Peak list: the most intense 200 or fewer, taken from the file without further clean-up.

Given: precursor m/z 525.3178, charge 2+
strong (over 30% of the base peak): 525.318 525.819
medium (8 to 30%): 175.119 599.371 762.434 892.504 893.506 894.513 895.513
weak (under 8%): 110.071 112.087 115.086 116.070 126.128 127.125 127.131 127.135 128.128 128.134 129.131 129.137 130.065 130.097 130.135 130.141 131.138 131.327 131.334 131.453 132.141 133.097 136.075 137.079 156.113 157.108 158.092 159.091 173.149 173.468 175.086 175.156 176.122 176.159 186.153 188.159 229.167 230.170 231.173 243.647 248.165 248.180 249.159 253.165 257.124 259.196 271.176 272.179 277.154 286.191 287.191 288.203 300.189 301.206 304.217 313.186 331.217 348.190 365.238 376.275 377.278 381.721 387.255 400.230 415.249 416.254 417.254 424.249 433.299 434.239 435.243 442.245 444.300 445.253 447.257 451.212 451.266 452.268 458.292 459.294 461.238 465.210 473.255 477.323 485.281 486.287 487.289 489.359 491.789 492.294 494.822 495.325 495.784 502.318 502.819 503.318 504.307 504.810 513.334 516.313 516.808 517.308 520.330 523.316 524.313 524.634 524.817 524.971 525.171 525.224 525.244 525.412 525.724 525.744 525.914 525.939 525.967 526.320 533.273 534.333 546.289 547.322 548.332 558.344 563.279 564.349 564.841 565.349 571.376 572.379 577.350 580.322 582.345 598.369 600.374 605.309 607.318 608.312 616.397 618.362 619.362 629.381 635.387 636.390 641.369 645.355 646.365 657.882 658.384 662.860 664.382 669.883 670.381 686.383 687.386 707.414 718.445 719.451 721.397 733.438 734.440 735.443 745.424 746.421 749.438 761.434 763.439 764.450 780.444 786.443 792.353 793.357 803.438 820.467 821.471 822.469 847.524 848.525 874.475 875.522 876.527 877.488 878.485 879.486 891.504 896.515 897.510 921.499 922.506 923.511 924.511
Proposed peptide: (tmt)-GQALYIR
Certainty: confident
Also possible: n/a
Molecular formula: C45[13C]4H81N12[15N]O12 | Calculated monoisotopic mass: 1048.6232 Da | Precursor error: -2.1 ppm | Matched intensity: 61% | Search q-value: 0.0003 | Protein match: NADH dehydrogenase [ubiquinone] 1 beta subcomplex subunit 9 (CTHT_0048190, G0SAY0) | Position in protein: 30-36 | Observed mass: 1048.621 Da
Explained peaks: immonium R-NH3 112.087, tag reporter 126.128, tag reporter 127.125, tag reporter 127.131, tag reporter 127.135, tag reporter 128.128, tag reporter 128.134, tag reporter 129.131, tag reporter 129.137, tag reporter 130.135, tag reporter 130.141, tag reporter 131.138, immonium Y 136.075, immonium Y isotope 137.079, y1-H2O 157.108, y1-NH3 158.092, y1 175.119, y1 isotope 176.122, whole tag 230.170, whole tag isotope 231.173, int LY-CO 249.159, a1 259.196, y2-NH3 271.176, y2-NH3 isotope 272.179, int LY 277.154, b1 287.191, y2 288.203, int QAL 313.186, int ALY 348.190, a2 387.255, b2 415.249, b2 isotope 416.254, b2 2nd isotope 417.254, y3-NH3 434.239, y3-NH3 isotope 435.243, y3 451.266, y3 isotope 452.268, a3 458.292, a3 isotope 459.294, b3 486.287, b3 isotope 487.289, prec-H2O^2 516.313, prec-NH3^2 516.808, prec-NH3^2 isotope 517.308, prec^2 525.318, y4-NH3 547.322, y4 564.349, y4 isotope 565.349, a4 571.376, a4 isotope 572.379, b4-NH3 582.345, b4 599.371, b4 isotope 600.374, y5-NH3 618.362, y5-NH3 isotope 619.362, y5 635.387, y5 isotope 636.390, a5 734.440, a5 isotope 735.443, y6-NH3 746.421, b5 762.434, b5 isotope 763.439, a6 847.524, a6 isotope 848.525, b6 875.522, b6 isotope 876.527

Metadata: The sample originates from Thermochaetoides thermophila. The sample: strain: CGMCC 3.17990; material: mycelium; medium: CCM medium; time: 3 days growth; temperature: 30, 50 and 55 °C mixed in one TMT set; fraction: 4. Digestion: trypsin. Mass spectrometer: Q Exactive Plus. Fragmentation method: HCD.